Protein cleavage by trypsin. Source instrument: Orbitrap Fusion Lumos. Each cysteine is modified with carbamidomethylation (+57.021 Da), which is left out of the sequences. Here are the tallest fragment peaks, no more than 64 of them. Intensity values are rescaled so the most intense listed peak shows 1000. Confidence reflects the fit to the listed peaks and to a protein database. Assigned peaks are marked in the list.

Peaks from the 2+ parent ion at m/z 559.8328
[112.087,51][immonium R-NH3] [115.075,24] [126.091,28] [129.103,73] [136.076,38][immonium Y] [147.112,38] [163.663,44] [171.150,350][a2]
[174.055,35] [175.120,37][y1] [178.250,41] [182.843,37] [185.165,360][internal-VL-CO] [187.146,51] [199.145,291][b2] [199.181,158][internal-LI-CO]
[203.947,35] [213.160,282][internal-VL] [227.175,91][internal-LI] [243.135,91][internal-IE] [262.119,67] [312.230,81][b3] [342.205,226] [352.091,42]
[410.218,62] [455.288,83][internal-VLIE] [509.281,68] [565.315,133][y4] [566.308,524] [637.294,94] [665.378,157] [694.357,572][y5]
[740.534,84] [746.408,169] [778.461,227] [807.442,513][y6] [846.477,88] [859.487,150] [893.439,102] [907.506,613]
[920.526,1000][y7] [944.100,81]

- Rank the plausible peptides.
  VVLIEQVYR (confidence 99%)

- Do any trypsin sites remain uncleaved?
  No, none.

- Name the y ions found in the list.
  y1, y4, y5, y6 and y7.

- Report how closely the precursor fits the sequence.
  Calculated m/z: 559.8320; error: +1.3 ppm.